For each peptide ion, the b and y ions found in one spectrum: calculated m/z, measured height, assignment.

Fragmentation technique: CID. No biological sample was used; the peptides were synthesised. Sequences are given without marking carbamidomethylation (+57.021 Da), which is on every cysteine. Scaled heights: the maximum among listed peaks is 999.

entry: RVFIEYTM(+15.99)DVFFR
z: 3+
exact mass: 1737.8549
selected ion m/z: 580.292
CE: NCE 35
	175.12 -- 69 = y1
	256.18 -- 28 = b2
	258.67 -- 14 = b4^2
	284.67 -- 28 = y4^2
	322.19 -- 236 = y2
	323.19 -- 69 = b5^2
	342.18 -- 42 = y5^2
	403.25 -- 83 = b3
	404.72 -- 97 = b6^2
	415.70 -- 194 = y6^2
	455.25 -- 319 = b7^2
	466.22 -- 361 = y7^2
	469.26 -- 999 = y3
	516.33 -- 291 = b4
	528.76 -- 291 = b8^2
	547.75 -- 416 = y8^2
	568.32 -- 624 = y4
	586.28 -- 111 = b9^2
	612.27 -- 97 = y9^2
	635.81 -- 985 = b10^2
	645.37 -- 624 = b5
	668.82 -- 55 = y10^2
	683.35 -- 541 = y5
	709.34 -- 291 = b11^2
	742.35 -- 55 = y11^2
	782.88 -- 375 = b12^2
	808.44 -- 319 = b6
	830.39 -- 319 = y6
	909.48 -- 111 = b7
	931.43 -- 125 = y7
	1094.50 -- 28 = y8
	1171.55 -- 28 = b9

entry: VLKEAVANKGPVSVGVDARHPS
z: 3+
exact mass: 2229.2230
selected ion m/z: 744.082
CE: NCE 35
	235.65 -- 10 = b4^2
	284.15 -- 20 = y5^2
	340.16 -- 20 = y3
	341.25 -- 30 = b3
	413.25 -- 10 = b8^2
	419.71 -- 20 = y8^2
	469.25 -- 30 = y9^2
	470.30 -- 140 = b4
	496.26 -- 50 = y4
	505.80 -- 20 = b10^2
	512.76 -- 40 = y10^2
	541.33 -- 90 = b5
	554.33 -- 10 = b11^2
	567.30 -- 430 = y5
	603.86 -- 60 = b12^2
	610.82 -- 40 = y12^2
	639.33 -- 230 = y13^2
	640.40 -- 180 = b6
	647.38 -- 60 = b13^2
	682.33 -- 240 = y6
	696.91 -- 130 = b14^2
	703.38 -- 90 = y14^2
	711.44 -- 280 = b7
	725.42 -- 60 = b15^2
	760.40 -- 140 = y15^2
	774.96 -- 40 = b16^2
	781.40 -- 110 = y7
	795.92 -- 500 = y16^2
	825.48 -- 50 = b8
	832.47 -- 300 = b17^2
	838.42 -- 509 = y8
	845.46 -- 440 = y17^2
	867.99 -- 10 = b18^2
	880.97 -- 649 = y18^2
	937.48 -- 180 = y9
	945.50 -- 919 = y19^2
	953.58 -- 90 = b9
	1009.54 -- 300 = y20^2
	1010.60 -- 100 = b10
	1014.57 -- 999 = b20^2
	1024.52 -- 200 = y10
	1063.10 -- 20 = b21^2
	1123.59 -- 20 = y11
	1206.72 -- 20 = b12
	1220.64 -- 40 = y12
	1277.66 -- 70 = y13
	1663.94 -- 10 = b17

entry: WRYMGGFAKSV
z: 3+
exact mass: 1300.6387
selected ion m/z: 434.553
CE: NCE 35
	202.63 -- 20 = y4^2
	205.12 -- 190 = y2
	253.63 -- 30 = b3^2
	276.16 -- 480 = y5^2
	304.67 -- 270 = y6^2
	319.15 -- 90 = b4^2
	333.21 -- 390 = y3
	343.19 -- 70 = b2
	347.66 -- 140 = b5^2
	376.17 -- 160 = b6^2
	398.70 -- 100 = y8^2
	404.25 -- 999 = y4
	449.71 -- 230 = b7^2
	480.24 -- 70 = y9^2
	485.22 -- 50 = b8^2
	506.25 -- 60 = b3
	549.27 -- 360 = b9^2
	551.32 -- 350 = y5
	558.29 -- 200 = y10^2
	592.79 -- 519 = b10^2
	608.34 -- 170 = y6
	637.29 -- 250 = b4
	665.36 -- 340 = y7
	694.31 -- 180 = b5
	751.33 -- 200 = b6
	898.40 -- 10 = b7
	969.44 -- 30 = b8

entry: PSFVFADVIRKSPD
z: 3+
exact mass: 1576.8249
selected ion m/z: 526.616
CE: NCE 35
	185.09 -- 71 = b2
	231.10 -- 161 = y2
	318.13 -- 50 = y3
	332.16 -- 40 = b3
	407.74 -- 262 = y7^2
	431.23 -- 91 = b4
	446.22 -- 141 = y4
	465.26 -- 61 = y8^2
	500.77 -- 212 = y9^2
	566.81 -- 30 = b10^2
	574.31 -- 404 = y10^2
	578.30 -- 20 = b5
	602.33 -- 40 = y5
	623.84 -- 404 = y11^2
	630.86 -- 81 = b11^2
	649.33 -- 30 = b6
	674.37 -- 161 = b12^2
	697.38 -- 999 = y12^2
	715.41 -- 50 = y6
	722.90 -- 161 = b13^2
	740.89 -- 434 = y13^2
	764.36 -- 71 = b7
	814.48 -- 20 = y7
	863.43 -- 10 = b8
	929.51 -- 20 = y8
	1147.61 -- 10 = y10

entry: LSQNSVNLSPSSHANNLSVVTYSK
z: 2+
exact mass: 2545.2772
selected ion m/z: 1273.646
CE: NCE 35
	397.21 -- 40 = y3
	443.22 -- 20 = b4
	498.26 -- 190 = y4
	597.32 -- 190 = y5
	629.33 -- 70 = b6
	676.33 -- 10 = b13^2
	696.39 -- 40 = y6
	710.36 -- 20 = y13^2
	711.85 -- 70 = b14^2
	743.37 -- 60 = b7
	753.88 -- 40 = y14^2
	768.87 -- 30 = b15^2
	783.42 -- 260 = y7
	802.41 -- 40 = y15^2
	825.90 -- 40 = b16^2
	845.92 -- 60 = y16^2
	856.45 -- 80 = b8
	882.44 -- 20 = b17^2
	896.51 -- 40 = y8
	902.47 -- 50 = y17^2
	925.95 -- 120 = b18^2
	943.48 -- 110 = b9
	959.49 -- 40 = y18^2
	975.49 -- 60 = b19^2
	1009.02 -- 50 = y19^2
	1010.55 -- 100 = y9
	1052.54 -- 110 = y20^2
	1075.55 -- 40 = b21^2
	1109.56 -- 120 = y21^2
	1124.59 -- 260 = y10
	1127.57 -- 160 = b11
	1173.59 -- 70 = y22^2
	1195.63 -- 220 = y11
	1200.59 -- 120 = b23^2
	1217.10 -- 100 = y23^2
	1332.69 -- 150 = y12
	1351.66 -- 140 = b13
	1419.72 -- 40 = y13
	1422.70 -- 150 = b14
	1506.75 -- 70 = y14
	1536.74 -- 50 = b15
	1603.81 -- 999 = y15
	1650.78 -- 50 = b16
	1690.84 -- 480 = y16
	1763.87 -- 130 = b17
	1803.92 -- 190 = y17
	1850.90 -- 40 = b18
	1917.97 -- 130 = y18
	1949.97 -- 260 = b19

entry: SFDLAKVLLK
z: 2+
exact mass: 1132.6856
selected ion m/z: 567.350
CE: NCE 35
	235.11 -- 260 = b2
	260.20 -- 160 = y2
	331.68 -- 20 = b6^2
	350.13 -- 769 = b3
	373.28 -- 150 = y3
	392.79 -- 110 = y7^2
	450.30 -- 999 = y8^2
	463.22 -- 100 = b4
	472.35 -- 290 = y4
	523.83 -- 290 = y9^2
	534.26 -- 170 = b5
	600.44 -- 450 = y5
	662.35 -- 30 = b6
	671.48 -- 889 = y6
	761.42 -- 170 = b7
	784.57 -- 430 = y7
	874.50 -- 290 = b8
	899.59 -- 889 = y8
	987.59 -- 390 = b9

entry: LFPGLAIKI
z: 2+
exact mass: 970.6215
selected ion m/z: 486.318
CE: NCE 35
	260.20 -- 60 = y2
	261.16 -- 400 = b2
	279.20 -- 10 = y5^2
	358.21 -- 10 = b3
	373.28 -- 20 = y3
	420.77 -- 140 = b8^2
	429.78 -- 20 = y8^2
	444.32 -- 20 = y4
	528.32 -- 30 = b5
	599.36 -- 20 = b6
	614.42 -- 10 = y6
	711.48 -- 999 = y7
	712.44 -- 450 = b7
	840.53 -- 60 = b8

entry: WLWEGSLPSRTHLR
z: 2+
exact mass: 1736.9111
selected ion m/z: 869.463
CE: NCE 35
	288.20 -- 59 = y2
	300.17 -- 137 = b2
	425.26 -- 196 = y3
	486.25 -- 118 = b3
	490.29 -- 59 = y8^2
	526.31 -- 235 = y4
	533.81 -- 39 = y9^2
	562.32 -- 999 = y10^2
	615.29 -- 118 = b4
	626.84 -- 137 = y11^2
	672.31 -- 59 = b5
	682.41 -- 59 = y5
	719.88 -- 392 = y12^2
	725.86 -- 78 = b12^2
	759.35 -- 59 = b6
	769.44 -- 59 = y6
	776.42 -- 157 = y13^2
	782.41 -- 196 = b13^2
	979.58 -- 59 = y8
	1066.61 -- 20 = y9
	1123.63 -- 118 = y10
	1212.62 -- 137 = b10
	1252.68 -- 20 = y11
	1313.66 -- 59 = b11
	1438.76 -- 20 = y12
	1450.72 -- 118 = b12
	1563.81 -- 411 = b13

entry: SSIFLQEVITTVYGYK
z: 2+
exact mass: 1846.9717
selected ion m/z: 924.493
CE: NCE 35
	288.16 -- 10 = b3
	310.18 -- 50 = y2
	367.20 -- 230 = y3
	435.22 -- 40 = b4
	530.26 -- 609 = y4
	548.31 -- 90 = b5
	629.33 -- 320 = y5
	650.84 -- 10 = y11^2
	676.37 -- 80 = b6
	707.38 -- 20 = y12^2
	730.38 -- 729 = y6
	780.92 -- 120 = y13^2
	805.41 -- 150 = b7
	831.42 -- 999 = y7
	837.46 -- 90 = y14^2
	904.48 -- 240 = b8
	944.51 -- 819 = y8
	1017.56 -- 230 = b9
	1043.58 -- 470 = y9
	1118.61 -- 190 = b10
	1172.62 -- 519 = y10
	1219.66 -- 40 = b11
	1300.68 -- 719 = y11
	1318.73 -- 40 = b12
	1413.76 -- 140 = y12
	1481.79 -- 120 = b13
	1538.81 -- 30 = b14
	1560.83 -- 60 = y13
	1701.87 -- 80 = b15

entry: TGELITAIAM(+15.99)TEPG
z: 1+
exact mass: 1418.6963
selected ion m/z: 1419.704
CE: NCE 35
	615.33 -- 13 = b6
	686.37 -- 40 = b7
	734.34 -- 40 = y7
	799.46 -- 160 = b8
	870.49 -- 93 = b9
	906.42 -- 27 = y9
	1017.53 -- 160 = b10
	1118.58 -- 173 = b11
	1247.62 -- 999 = b12
	1344.67 -- 27 = b13

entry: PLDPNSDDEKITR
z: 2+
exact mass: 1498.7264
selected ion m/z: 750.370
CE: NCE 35
	276.17 -- 30 = y2
	326.17 -- 280 = b3
	389.25 -- 50 = y3
	482.24 -- 20 = y8^2
	517.35 -- 80 = y4
	537.27 -- 20 = b5
	539.26 -- 50 = y9^2
	587.79 -- 999 = y10^2
	624.30 -- 20 = b6
	645.30 -- 450 = y11^2
	646.39 -- 170 = y5
	701.84 -- 80 = y12^2
	739.33 -- 80 = b7
	761.42 -- 100 = y6
	854.35 -- 110 = b8
	876.44 -- 60 = y7
	963.47 -- 100 = y8
	983.40 -- 30 = b9
	1077.52 -- 40 = y9
	1111.49 -- 30 = b10
	1174.57 -- 739 = y10
	1224.57 -- 10 = b11
	1289.60 -- 110 = y11
	1325.62 -- 10 = b12

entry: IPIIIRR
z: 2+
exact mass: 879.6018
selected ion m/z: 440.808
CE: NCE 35
	175.12 -- 170 = y1
	211.14 -- 100 = b2
	279.20 -- 40 = y4^2
	324.23 -- 80 = b3
	331.22 -- 80 = y2
	335.74 -- 70 = y5^2
	353.75 -- 80 = b6^2
	384.27 -- 999 = y6^2
	550.40 -- 30 = b5
	557.39 -- 100 = y4
	670.47 -- 100 = y5
	706.50 -- 210 = b6
	767.53 -- 110 = y6

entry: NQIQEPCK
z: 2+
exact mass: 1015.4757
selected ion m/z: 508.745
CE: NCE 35
	243.11 -- 470 = b2
	307.14 -- 10 = y2
	356.19 -- 340 = b3
	387.69 -- 20 = y6^2
	404.20 -- 280 = y3
	451.72 -- 90 = y7^2
	484.25 -- 100 = b4
	533.24 -- 220 = y4
	613.29 -- 160 = b5
	661.30 -- 619 = y5
	774.38 -- 999 = y6
	870.38 -- 60 = b7